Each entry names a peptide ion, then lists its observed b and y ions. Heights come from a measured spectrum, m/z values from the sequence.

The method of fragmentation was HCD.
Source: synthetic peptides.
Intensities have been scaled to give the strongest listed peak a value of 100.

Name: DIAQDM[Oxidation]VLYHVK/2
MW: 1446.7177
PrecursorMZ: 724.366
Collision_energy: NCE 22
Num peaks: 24
147.113 11 y1
229.118 24 b2
246.181 10 y2
300.155 12 b3
383.240 19 y3
428.214 5 b4
510.763 1 y8(2+)
543.241 6 b5
546.303 25 y4
574.792 21 y9(2+)
610.311 100 y10(2+)
659.388 15 y5
666.853 10 y11(2+)
690.276 4 b6
758.456 6 y6
789.345 7 b7
902.429 8 b8
905.491 9 y7
1020.518 20 y8
1065.492 4 b9
1148.577 10 y9
1202.551 7 b10
1219.614 11 y10
1301.620 8 b11

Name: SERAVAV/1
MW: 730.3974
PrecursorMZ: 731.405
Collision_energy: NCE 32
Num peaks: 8
189.123 13 y2
217.082 32 b2
373.183 100 b3
444.220 36 b4
515.330 92 y5
543.289 34 b5
614.326 53 b6
644.373 4 y6

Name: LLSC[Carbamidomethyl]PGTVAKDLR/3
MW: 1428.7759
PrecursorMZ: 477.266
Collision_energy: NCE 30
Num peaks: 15
175.119 6 y1
227.175 21 b2
288.203 71 y2
401.743 1 y7(2+)
403.230 5 y3
430.253 4 y8(2+)
478.780 100 y9(2+)
531.325 4 y4
558.795 19 y10(2+)
602.311 32 y11(2+)
658.853 16 y12(2+)
701.430 11 y6
802.478 7 y7
859.500 11 y8
956.552 82 y9

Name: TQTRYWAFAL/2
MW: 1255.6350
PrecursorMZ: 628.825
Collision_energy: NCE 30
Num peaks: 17
132.102 33 y1
203.139 60 y2
230.114 11 b2
350.207 7 y3
418.706 5 b6(2+)
454.225 29 b7(2+)
463.748 2 y7(2+)
487.262 7 b4
514.272 14 y8(2+)
527.759 16 b8(2+)
563.277 8 b9(2+)
650.326 6 b5
836.405 19 b6
907.442 100 b7
1027.536 24 y8
1054.510 70 b8
1125.548 22 b9

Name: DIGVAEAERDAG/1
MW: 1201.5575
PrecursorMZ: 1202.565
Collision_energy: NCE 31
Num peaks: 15
286.140 7 b3
385.208 6 b4
418.204 19 y4
456.245 4 b5
547.247 4 y5
585.288 4 b6
618.284 24 y6
656.325 5 b7
785.368 2 b8
818.364 3 y8
941.469 11 b9
974.454 4 y10
1056.496 21 b10
1087.538 100 y11
1127.533 3 b11

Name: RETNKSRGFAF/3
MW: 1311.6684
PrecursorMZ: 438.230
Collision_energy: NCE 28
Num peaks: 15
166.086 69 y1
237.123 10 y2
286.151 4 b2
387.199 7 b3
406.724 3 y7(2+)
436.738 4 b7(2+)
465.249 4 b8(2+)
501.242 8 b4
514.270 1 y9(2+)
538.783 29 b9(2+)
574.302 100 b10(2+)
597.314 2 y5
629.337 1 b5
684.346 13 y6
812.441 1 y7

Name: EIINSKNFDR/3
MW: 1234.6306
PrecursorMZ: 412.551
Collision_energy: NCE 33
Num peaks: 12
175.119 44 y1
243.134 2 b2
290.146 13 y2
340.180 16 y5(2+)
383.696 31 y6(2+)
437.214 35 y3
440.717 51 y7(2+)
497.259 16 y8(2+)
551.257 100 y4
679.352 27 y5
766.384 36 y6
880.427 16 y7

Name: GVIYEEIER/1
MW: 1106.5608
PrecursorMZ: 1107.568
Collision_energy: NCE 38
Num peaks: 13
157.097 14 b2
175.119 100 y1
270.181 81 b3
304.162 16 y2
417.246 34 y3
433.245 14 b4
546.288 35 y4
562.287 12 b5
675.331 7 y5
691.330 11 b6
804.414 2 b7
838.394 7 y6
951.478 4 y7

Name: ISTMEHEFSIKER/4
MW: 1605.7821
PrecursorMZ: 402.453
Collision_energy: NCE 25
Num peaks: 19
175.119 3 y1
201.123 6 b2
273.174 1 y4(2+)
304.162 3 y2
349.186 2 y8(3+)
390.224 8 y6(2+)
432.257 8 y3
435.880 17 y10(3+)
454.745 5 y7(2+)
469.563 34 y11(3+)
498.573 100 y12(3+)
523.275 24 y8(2+)
545.341 3 y4
587.796 28 y9(2+)
632.373 6 y5
653.316 55 y10(2+)
703.840 7 y11(2+)
779.441 5 y6
908.484 4 y7

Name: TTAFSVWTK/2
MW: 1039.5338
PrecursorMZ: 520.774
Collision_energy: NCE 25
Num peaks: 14
147.113 3 y1
203.103 55 b2
248.160 6 y2
274.140 8 b3
384.208 2 y6(2+)
419.727 2 y7(2+)
421.208 3 b4
434.240 9 y3
470.250 5 y8(2+)
533.308 6 y4
620.340 28 y5
767.409 43 y6
838.446 100 y7
939.493 6 y8

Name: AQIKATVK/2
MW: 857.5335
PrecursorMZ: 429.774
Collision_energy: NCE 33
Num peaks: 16
147.113 67 y1
200.103 100 b2
246.181 14 y2
273.684 1 y5(2+)
313.187 11 b3
330.226 4 y6(2+)
347.229 21 y3
394.255 5 y7(2+)
418.266 40 y4
441.282 4 b4
512.319 8 b5
546.361 55 y5
613.367 16 b6
659.445 71 y6
712.435 3 b7
787.504 3 y7

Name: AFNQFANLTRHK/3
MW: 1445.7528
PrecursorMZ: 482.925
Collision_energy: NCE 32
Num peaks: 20
147.113 19 y1
219.113 49 b2
284.172 15 y2
327.706 2 y5(2+)
333.156 10 b3
384.727 11 y6(2+)
420.246 32 y7(2+)
440.273 11 y3
461.214 8 b4
493.780 40 y8(2+)
541.320 40 y4
557.809 22 y9(2+)
608.283 3 b5
614.831 100 y10(2+)
654.405 23 y5
688.365 17 y11(2+)
768.448 46 y6
839.485 58 y7
986.553 49 y8
1114.612 1 y9

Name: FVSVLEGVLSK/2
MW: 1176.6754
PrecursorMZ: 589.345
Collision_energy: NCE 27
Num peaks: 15
147.113 2 y1
234.145 5 y2
247.144 45 b2
334.176 10 b3
347.229 7 y3
373.226 2 y7(2+)
433.245 2 b4
446.297 2 y4
466.277 1 y9(2+)
503.319 12 y5
632.361 16 y6
745.445 33 y7
844.514 11 y8
931.546 100 y9
1030.614 4 y10